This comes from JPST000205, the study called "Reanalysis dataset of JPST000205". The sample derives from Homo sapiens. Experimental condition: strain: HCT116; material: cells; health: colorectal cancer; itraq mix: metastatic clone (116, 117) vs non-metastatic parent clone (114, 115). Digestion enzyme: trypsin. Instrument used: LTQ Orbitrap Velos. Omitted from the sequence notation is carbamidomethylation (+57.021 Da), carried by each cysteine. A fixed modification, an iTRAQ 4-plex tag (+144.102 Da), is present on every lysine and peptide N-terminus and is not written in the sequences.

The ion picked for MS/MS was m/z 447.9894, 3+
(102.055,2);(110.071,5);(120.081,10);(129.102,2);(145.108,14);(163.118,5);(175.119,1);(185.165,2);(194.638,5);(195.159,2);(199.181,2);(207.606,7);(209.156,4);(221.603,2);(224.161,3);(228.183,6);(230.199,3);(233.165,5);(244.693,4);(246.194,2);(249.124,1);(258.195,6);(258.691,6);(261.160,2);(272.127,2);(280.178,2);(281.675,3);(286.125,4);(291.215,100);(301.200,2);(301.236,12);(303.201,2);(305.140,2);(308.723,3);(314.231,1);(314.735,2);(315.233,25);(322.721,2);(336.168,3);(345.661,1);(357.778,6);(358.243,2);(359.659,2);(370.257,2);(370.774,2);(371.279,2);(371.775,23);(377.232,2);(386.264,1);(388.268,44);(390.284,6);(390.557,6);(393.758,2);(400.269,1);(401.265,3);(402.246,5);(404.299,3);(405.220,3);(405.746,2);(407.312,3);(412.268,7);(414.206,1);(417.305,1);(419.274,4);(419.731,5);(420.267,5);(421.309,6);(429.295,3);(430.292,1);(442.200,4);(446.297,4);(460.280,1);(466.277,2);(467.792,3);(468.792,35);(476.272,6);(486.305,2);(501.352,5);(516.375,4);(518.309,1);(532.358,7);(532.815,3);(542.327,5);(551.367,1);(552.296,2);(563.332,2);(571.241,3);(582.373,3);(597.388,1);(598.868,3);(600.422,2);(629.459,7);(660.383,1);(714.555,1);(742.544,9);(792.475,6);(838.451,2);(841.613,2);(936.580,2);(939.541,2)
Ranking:
* KVLLVLPK (secure, 99%)
Modifications: only the fixed ones | Cleavages seen: 7 of 7 | From protein: SLIT-ROBO Rho GTPase-activating protein 2 (SRGAP2, O75044) | Organism: Homo sapiens | Observed mass: 1340.946 Da
Fragment ions: y1 (291.215), y2 (388.268), y2^2 (194.638), y3 (501.352), y4 (600.422), b1 (417.305), b1^2 (209.156), b2 (516.375), b2^2 (258.691), b3 (629.459), b3^2 (315.233), b4 (742.544), b4^2 (371.775), b5 (841.613), b5^2 (421.309), y2-H2O (370.257), a4 (714.555), tag ion (145.108)